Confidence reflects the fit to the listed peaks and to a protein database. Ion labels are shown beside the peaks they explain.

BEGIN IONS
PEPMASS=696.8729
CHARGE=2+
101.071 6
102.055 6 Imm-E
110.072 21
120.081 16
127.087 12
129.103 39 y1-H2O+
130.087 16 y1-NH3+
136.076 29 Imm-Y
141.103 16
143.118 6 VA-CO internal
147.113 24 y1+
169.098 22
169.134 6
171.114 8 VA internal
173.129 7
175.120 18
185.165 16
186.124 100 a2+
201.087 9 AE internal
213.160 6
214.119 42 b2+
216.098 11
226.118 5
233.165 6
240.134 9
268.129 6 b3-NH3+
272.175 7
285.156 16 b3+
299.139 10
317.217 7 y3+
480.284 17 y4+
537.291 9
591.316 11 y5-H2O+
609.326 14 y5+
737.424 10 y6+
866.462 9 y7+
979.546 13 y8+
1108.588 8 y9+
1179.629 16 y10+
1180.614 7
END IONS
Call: NVAELEKEYGIK
Probability: 0.99
Next best: nothing close
Mods: none; Calculated monoisotopic mass: 1391.7296 Da; Error: +1.1 ppm; From protein: L-xylulose reductase (NCU09041, Q7S2T4); Protein positions: 136-147; Species: Neurospora crassa

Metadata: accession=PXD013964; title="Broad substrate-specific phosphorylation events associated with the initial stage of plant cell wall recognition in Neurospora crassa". Species: Neurospora crassa. Sample details: strain: FGSC 2489; genotype: wild type; medium: Vogel's salts, pre-grown on 2% sucrose; treatment: D-galacturonic acid + L-rhamnose; dose: 1 mM each; time: 2 minute. Enzyme used for proteolysis: trypsin. These spectra were measured on Q Exactive.